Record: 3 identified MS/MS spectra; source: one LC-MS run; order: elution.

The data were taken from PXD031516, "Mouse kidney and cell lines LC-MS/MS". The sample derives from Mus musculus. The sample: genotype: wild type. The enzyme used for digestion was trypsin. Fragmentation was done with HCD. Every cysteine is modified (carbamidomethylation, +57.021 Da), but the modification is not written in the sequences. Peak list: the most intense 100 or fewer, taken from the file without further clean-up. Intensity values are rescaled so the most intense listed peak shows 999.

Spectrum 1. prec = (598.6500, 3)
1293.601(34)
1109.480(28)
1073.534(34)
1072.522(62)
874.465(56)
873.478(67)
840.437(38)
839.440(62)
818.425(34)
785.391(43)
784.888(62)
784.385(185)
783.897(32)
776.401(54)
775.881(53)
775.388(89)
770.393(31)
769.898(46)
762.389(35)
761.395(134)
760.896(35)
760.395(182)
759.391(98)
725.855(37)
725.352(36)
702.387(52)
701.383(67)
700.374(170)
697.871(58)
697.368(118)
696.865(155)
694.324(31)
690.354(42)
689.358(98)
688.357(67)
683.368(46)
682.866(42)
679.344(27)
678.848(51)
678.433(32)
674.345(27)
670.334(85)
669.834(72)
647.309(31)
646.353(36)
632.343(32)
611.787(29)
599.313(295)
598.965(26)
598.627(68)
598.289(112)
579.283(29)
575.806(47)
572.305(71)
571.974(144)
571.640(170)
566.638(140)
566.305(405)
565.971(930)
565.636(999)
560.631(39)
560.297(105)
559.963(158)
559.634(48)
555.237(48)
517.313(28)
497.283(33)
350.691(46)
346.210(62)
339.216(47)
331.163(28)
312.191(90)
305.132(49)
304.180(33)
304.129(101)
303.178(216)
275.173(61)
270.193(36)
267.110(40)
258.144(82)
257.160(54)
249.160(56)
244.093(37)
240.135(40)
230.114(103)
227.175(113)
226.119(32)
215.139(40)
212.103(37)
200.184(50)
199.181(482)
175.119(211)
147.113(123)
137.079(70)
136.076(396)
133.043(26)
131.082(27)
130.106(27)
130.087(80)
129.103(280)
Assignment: LITQTFNHHN[+0.9840]QLAQK
P(correct): 90%
Molecular formula: C79H124N24O24
Error: +3.4 ppm
Bonds covered: 6 of 14
Taxon: Mus musculus
Neutral mass: 1792.928 Da
Order not fixed by the main ion series: T3-Q4, T5-H8, H9-L12
Assignments:
* 129.103 = y1-H2O
* 130.087 = y1-NH3
* 130.106 = y1-H2O M+1
* 147.113 = y1
* 199.181 = a2
* 200.184 = a2 M+1
* 227.175 = b2
* 257.160 = y2-H2O
* 258.144 = y2-NH3
* 275.173 = y2
* 331.163 = int TQT
* 346.210 = y3
* 669.834 = y11++
* 670.334 = y11++ M+1
* 725.352 = y12-NH3++
* 725.855 = y12-NH3++ M+1
* 760.395 = b13++
* 760.896 = b13++ M+1
* 775.388 = y13-H2O++
* 784.385 = y13++
* 784.888 = y13++ M+1
* 785.391 = y13++ M+2
* 839.440 = y7
* 840.437 = y7 M+1

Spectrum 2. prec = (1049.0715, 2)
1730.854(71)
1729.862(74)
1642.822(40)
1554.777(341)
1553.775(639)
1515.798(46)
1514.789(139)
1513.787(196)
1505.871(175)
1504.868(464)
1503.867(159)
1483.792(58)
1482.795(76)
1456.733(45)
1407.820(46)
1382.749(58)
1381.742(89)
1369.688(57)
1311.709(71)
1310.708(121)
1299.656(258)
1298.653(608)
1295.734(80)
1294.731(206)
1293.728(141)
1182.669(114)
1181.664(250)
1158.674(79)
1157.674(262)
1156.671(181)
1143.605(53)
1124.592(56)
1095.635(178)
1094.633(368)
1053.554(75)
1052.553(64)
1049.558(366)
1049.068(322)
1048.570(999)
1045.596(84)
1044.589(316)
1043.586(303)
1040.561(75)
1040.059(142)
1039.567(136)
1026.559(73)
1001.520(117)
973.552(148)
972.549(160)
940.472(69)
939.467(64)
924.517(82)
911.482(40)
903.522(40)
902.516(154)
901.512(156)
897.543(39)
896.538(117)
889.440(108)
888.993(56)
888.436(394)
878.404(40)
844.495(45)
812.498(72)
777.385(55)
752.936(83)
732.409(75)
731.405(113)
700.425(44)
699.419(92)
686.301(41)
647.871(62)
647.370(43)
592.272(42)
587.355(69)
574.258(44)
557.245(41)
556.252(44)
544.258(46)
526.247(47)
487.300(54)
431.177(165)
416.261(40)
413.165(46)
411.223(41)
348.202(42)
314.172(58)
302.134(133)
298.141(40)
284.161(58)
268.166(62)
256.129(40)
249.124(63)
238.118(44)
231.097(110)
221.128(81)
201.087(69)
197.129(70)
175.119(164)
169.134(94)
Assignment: TFAGNTPLHLAAGLGSPTLTR via the M+2 peak
P(correct): 99%
Molecular formula: C93H151N27O28
Bonds covered: 11 of 20
Taxon: Mus musculus
Neutral mass: 2096.128 Da (M+2 peak)
Order not fixed by the main ion series: T1-F2, A3-T6, P7-L8, G15-S16, P17-T20
Assignments:
* 175.119 = y1
* 221.128 = a2
* 249.124 = b2
* 348.202 = int PLH
* 574.258 = b6-H2O
* 587.355 = y5
* 592.272 = b6
* 647.370 = y13++
* 647.871 = y13++ M+1
* 731.405 = y7
* 732.409 = y7 M+1
* 844.495 = y8
* 901.512 = y9
* 902.516 = y9 M+1
* 903.522 = y9 M+2
* 939.467 = b9
* 940.472 = b9 M+1
* 972.549 = y10
* 973.552 = y10 M+1
* 1026.559 = y11-NH3
* 1043.586 = y11
* 1044.589 = y11 M+1
* 1045.596 = y11 M+2
* 1052.553 = b10
* 1053.554 = b10 M+1
* 1156.671 = y12
* 1157.674 = y12 M+1
* 1158.674 = y12 M+2
* 1293.728 = y13
* 1294.731 = y13 M+1
* 1295.734 = y13 M+2
* 1503.867 = y15
* 1504.868 = y15 M+1
* 1505.871 = y15 M+2

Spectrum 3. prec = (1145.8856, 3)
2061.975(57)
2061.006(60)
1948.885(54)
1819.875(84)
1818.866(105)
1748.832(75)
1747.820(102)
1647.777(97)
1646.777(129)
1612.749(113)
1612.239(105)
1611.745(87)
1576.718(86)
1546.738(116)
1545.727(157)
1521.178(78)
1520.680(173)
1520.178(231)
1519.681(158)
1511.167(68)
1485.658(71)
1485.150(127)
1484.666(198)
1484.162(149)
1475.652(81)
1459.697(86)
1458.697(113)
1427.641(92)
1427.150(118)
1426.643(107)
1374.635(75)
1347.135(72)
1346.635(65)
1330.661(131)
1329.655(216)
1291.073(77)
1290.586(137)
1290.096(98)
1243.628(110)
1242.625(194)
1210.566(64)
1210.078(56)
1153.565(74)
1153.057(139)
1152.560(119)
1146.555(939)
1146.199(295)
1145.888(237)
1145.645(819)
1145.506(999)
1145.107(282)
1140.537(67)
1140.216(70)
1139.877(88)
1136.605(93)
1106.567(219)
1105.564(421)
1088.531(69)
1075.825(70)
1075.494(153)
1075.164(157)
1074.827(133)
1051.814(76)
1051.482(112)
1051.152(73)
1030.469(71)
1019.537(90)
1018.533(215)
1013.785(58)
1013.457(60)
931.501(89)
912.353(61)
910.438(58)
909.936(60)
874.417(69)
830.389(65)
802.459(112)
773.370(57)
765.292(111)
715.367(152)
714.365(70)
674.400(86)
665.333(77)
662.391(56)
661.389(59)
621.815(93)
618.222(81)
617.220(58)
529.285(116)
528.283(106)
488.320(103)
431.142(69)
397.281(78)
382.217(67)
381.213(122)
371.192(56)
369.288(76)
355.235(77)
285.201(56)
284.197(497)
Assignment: LVALADCLCDKDLEATTSESHSSEQWSLLR via the M+1 peak
P(correct): 99%
Molecular formula: C144H232N40O53S2
Bonds covered: 23 of 29
Taxon: Mus musculus
Neutral mass: 3434.635 Da (M+1 peak)
Order not fixed by the main ion series: L1-V2, K11-D12, L13-E14, S27-R30
Assignments:
* 284.197 = b3
* 285.201 = b3 M+1
* 355.235 = int VALA
* 369.288 = a4
* 371.192 = int ALAD
* 397.281 = b4
* 488.320 = y4
* 621.815 = y10++
* 665.333 = y11++
* 674.400 = y5
* 773.370 = y13++
* 802.459 = y6
* 874.417 = y15++
* 909.936 = y16++
* 910.438 = y16++ M+1
* 931.501 = y7
* 1018.533 = y8
* 1019.537 = y8 M+1
* 1051.152 = y27+++
* 1051.482 = y27+++ M+1
* 1051.814 = y27+++ M+2
* 1074.827 = y28+++
* 1075.164 = y28+++ M+1
* 1075.494 = y28+++ M+2
* 1075.825 = y28+++ M+3
* 1105.564 = y9
* 1106.567 = y9 M+1
* 1152.560 = y20++
* 1153.057 = y20++ M+1
* 1153.565 = y20++ M+2
* 1210.078 = y21++
* 1242.625 = y10
* 1243.628 = y10 M+1
* 1290.096 = y22++
* 1329.655 = y11
* 1330.661 = y11 M+1
* 1346.635 = y23++
* 1347.135 = y23++ M+1
* 1374.635 = b12
* 1426.643 = y24++
* 1427.150 = y24++ M+1
* 1427.641 = y24++ M+2
* 1458.697 = y12
* 1459.697 = y12 M+1
* 1475.652 = y25-NH3++
* 1484.162 = y25++
* 1484.666 = y25++ M+1
* 1511.167 = y26-NH3++
* 1519.681 = y26++
* 1520.178 = y26++ M+1
* 1520.680 = y26++ M+2
* 1521.178 = y26++ M+3
* 1545.727 = y13
* 1546.738 = y13 M+1
* 1611.745 = y28++
* 1612.239 = y28++ M+1
* 1612.749 = y28++ M+2
* 1646.777 = y14
* 1647.777 = y14 M+1
* 1747.820 = y15
* 1748.832 = y15 M+1
* 1818.866 = y16
* 1819.875 = y16 M+1
* 2061.006 = y18